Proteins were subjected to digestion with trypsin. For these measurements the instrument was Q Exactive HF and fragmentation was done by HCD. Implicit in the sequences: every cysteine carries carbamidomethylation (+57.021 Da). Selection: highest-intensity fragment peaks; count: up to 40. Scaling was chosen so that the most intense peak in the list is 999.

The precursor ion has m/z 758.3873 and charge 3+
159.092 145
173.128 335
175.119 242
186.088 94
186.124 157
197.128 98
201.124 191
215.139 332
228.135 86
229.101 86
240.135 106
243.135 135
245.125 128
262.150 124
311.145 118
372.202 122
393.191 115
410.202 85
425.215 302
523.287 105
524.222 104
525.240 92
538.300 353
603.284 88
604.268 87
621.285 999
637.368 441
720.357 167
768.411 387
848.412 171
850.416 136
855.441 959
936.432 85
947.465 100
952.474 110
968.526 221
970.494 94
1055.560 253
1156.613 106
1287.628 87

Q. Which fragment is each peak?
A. 173.128 [int. SL-CO], 175.119 [y1], 186.088 [int. AN], 186.124 [int. GK], 201.124 [int. SL], 215.139 [a2], 228.135 [int. NL], 243.135 [b2], 245.125 [y2-NH3], 262.150 [y2], 410.202 [b4-H2O], 425.215 [y3], 523.287 [b5-H2O], 538.300 [y4], 637.368 [y5], 768.411 [y6], 952.474 [b9-H2O], 968.526 [y8], 970.494 [b9], 1055.560 [y9], 1156.613 [y10], 1287.628 [b12-H2O]

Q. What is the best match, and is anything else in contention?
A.
1. ELANLGKEDFTSLSMVLYSR (99%)

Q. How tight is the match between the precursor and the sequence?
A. We calculate m/z 758.3876, so the error is -0.4 ppm.

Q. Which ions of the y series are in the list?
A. y1, y2, y3, y4, y5, y6, y8, y9 and y10.